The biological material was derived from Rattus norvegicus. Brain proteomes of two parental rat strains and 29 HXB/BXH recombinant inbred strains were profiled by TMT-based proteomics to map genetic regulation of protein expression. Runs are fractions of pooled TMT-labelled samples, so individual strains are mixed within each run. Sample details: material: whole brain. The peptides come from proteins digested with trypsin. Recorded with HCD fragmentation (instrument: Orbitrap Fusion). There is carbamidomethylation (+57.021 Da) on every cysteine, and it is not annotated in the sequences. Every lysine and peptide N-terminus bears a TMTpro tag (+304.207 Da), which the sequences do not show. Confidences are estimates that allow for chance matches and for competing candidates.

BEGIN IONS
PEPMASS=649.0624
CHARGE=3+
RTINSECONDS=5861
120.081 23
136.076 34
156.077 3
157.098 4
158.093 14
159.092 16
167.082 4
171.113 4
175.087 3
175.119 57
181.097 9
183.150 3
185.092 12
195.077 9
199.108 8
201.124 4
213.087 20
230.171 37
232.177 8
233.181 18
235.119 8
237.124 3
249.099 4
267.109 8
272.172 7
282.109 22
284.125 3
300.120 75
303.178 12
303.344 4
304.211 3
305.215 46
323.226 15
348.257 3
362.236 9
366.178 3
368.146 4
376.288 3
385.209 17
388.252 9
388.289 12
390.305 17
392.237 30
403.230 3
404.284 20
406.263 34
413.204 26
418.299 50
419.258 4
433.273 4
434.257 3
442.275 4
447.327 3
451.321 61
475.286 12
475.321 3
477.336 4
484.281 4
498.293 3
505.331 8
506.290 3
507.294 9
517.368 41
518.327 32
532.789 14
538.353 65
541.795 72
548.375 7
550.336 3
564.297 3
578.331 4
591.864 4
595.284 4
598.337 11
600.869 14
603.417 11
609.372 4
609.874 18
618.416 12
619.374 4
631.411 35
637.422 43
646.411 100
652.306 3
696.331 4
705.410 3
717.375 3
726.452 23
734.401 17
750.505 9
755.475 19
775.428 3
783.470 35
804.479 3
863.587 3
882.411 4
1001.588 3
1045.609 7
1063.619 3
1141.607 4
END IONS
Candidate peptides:
* IVEHPSDLIVSK (99%)
Modified residues: only the fixed ones; Formula: C76[13C]14H151N17[15N]4O25; Calculated monoisotopic mass: 1944.1541 Da; Error: +5.8 ppm; Bonds covered: 10 of 11; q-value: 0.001; Precursor neutral mass: 1944.165 Da; Residues whose order the peaks leave open: P5-S6
Annotated peaks: [(451.321, "y(1)"), (538.353, "y(2)"), (637.422, "y(3)"), (750.505, "y(4)"), (863.587, "y(5)"), (418.299, "b(1)"), (517.368, "b(2)"), (646.411, "b(3)"), (783.470, "b(4)"), (392.237, "b(4) 2+"), (484.281, "b(6) 2+"), (541.795, "b(7) 2+"), (598.337, "b(8) 2+"), (532.789, "b(7)-H2O 2+"), (390.305, "a(1)"), (618.416, "a(3)"), (755.475, "a(4)"), (282.109, "int(PSD-H2O)"), (300.120, "int(PSD)"), (366.178, "int(VEH)"), (413.204, "int(PSDL)"), (305.215, "cleaved tag")]